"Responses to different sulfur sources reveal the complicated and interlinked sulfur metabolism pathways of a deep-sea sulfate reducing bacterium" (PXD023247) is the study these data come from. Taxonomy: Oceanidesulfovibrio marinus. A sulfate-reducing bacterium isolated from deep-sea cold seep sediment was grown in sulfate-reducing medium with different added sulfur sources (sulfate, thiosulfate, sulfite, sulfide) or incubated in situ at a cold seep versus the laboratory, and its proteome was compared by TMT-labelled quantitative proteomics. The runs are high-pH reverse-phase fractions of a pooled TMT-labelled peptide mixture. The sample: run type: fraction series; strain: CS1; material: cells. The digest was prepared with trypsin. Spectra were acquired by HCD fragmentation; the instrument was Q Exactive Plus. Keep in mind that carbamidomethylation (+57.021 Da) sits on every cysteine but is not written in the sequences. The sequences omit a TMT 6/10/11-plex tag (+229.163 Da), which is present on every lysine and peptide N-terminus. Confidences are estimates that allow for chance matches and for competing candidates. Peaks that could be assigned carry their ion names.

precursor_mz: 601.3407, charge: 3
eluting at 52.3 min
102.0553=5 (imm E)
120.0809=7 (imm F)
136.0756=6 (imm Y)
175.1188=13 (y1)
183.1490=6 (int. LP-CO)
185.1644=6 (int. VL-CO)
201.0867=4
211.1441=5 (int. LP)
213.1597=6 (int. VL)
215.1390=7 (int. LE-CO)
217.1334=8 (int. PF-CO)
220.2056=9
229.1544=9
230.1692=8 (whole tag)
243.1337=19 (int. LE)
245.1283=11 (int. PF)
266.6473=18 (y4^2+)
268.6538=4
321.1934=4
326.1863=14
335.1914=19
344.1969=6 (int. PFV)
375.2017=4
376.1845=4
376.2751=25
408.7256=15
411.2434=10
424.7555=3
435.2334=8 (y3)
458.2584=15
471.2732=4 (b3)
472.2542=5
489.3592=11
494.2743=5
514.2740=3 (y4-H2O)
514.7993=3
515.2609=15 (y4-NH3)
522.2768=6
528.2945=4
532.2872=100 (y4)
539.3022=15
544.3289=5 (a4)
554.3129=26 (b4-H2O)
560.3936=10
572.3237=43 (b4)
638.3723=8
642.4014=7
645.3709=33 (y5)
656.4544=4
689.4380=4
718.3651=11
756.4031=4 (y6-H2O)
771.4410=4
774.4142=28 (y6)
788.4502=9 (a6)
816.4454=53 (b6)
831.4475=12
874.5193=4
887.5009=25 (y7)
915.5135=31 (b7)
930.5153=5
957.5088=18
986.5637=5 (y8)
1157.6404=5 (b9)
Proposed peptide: GPSTPFVLELPPYR - confident, 99%
Calculated monoisotopic mass: 1800.9977 Da
Error: +1.4 ppm
Bond coverage: 9 of 13
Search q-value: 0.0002
From protein: Ferrous iron transport protein B (feoB, A0ABX6NGD5)
Position in protein: 494-507
Observed mass: 1801.000 Da
Residues whose order the peaks leave open: G1-S3, P5-F6, P12-Y13
Apparently also in the isolation window: ELMDIVGGAEALK, 3+, precursor 602.02. Ions: 376.2751: y1; 489.3592: y2; 560.3936: y3; 689.4380: y4; 718.3651: b4; 831.4475: b5; 874.5193: y7; 930.5153: b6